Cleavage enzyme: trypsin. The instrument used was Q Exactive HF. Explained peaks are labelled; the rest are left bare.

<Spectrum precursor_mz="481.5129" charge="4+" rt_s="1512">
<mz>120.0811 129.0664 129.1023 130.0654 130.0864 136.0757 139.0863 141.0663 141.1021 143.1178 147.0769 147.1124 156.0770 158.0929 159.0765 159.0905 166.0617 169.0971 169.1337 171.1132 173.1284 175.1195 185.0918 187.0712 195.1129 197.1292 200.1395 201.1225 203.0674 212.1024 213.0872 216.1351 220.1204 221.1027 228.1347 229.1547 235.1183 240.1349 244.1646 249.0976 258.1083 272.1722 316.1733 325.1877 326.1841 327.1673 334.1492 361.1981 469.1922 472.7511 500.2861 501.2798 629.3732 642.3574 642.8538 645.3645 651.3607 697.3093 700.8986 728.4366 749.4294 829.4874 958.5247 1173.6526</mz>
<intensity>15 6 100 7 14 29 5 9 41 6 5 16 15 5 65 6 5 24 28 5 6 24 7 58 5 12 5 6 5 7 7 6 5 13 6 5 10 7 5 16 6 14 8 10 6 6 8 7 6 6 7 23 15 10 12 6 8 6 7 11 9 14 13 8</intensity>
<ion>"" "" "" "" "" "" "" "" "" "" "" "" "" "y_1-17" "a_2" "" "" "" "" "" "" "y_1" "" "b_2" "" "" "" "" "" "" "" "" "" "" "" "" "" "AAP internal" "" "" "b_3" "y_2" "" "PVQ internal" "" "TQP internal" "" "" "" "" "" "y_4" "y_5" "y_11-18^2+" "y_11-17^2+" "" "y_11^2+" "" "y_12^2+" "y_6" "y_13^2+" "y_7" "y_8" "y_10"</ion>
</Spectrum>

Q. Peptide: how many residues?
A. 18 residues.

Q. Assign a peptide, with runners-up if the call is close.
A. DAAPAPVQSKETVKTQPR
Confidence in the match: 0.99
Alternative assignments: none